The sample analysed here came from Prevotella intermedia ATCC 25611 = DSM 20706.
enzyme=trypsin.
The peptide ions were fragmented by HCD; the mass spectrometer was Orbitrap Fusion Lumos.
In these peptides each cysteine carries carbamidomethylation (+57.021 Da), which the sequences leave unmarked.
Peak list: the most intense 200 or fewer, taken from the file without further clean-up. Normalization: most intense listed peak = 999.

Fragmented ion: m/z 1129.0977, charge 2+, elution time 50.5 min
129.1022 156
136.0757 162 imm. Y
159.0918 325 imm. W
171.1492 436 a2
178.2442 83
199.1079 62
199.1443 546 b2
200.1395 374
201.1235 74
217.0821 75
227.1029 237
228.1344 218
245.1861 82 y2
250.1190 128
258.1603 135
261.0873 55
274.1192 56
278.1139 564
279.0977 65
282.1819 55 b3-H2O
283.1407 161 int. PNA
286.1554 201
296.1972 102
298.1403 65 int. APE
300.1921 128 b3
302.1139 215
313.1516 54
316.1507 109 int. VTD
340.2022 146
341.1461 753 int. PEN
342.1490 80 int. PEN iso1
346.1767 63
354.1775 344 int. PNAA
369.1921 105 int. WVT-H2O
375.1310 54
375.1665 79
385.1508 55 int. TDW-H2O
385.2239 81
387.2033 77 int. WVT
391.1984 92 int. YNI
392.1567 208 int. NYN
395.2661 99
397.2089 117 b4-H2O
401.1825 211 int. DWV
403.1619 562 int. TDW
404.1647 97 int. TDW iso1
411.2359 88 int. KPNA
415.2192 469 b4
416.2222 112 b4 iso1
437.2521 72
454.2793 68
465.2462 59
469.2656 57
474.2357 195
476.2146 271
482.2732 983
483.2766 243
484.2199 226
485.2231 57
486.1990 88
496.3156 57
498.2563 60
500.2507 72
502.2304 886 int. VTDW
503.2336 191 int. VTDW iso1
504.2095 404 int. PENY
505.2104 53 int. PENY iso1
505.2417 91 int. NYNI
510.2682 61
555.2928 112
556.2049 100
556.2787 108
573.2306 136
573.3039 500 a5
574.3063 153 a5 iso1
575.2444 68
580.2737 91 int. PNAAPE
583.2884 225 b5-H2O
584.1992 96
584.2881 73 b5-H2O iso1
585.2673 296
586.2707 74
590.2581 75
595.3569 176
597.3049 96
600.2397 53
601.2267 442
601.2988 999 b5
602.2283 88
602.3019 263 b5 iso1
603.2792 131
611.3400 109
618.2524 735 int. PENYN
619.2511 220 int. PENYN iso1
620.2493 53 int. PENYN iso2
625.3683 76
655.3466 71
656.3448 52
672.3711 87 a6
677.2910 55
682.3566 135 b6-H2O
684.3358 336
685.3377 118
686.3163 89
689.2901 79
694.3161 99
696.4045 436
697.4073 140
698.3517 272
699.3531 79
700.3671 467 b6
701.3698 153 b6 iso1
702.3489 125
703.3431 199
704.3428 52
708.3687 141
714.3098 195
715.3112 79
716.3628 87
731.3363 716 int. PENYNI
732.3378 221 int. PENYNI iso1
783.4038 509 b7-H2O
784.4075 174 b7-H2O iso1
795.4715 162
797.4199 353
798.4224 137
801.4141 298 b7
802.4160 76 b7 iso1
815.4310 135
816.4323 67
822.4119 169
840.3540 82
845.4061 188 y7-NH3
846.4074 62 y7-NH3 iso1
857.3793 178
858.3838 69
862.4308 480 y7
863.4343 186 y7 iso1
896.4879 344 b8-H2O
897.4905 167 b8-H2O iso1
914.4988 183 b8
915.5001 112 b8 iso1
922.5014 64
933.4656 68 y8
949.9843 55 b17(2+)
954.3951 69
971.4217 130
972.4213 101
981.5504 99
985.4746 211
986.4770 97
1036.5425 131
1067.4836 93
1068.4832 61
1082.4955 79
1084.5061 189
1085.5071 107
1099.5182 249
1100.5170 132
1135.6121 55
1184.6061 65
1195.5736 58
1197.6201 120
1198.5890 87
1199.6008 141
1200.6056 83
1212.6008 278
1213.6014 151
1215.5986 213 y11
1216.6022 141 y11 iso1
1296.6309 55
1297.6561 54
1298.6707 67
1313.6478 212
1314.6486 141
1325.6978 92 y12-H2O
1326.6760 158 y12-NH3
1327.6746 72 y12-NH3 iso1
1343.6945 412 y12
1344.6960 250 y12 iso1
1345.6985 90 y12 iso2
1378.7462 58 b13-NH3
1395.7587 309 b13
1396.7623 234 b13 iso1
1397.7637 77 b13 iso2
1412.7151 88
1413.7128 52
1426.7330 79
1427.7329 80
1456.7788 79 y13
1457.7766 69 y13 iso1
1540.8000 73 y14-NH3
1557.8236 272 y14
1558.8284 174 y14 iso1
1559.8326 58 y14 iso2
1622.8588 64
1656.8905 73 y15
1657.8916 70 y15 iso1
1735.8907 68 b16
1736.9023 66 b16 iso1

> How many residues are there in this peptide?
It contains 20 residues.

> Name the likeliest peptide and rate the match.
VVTDWVTIKPNAAPENYNIL
Probability correct: 0.99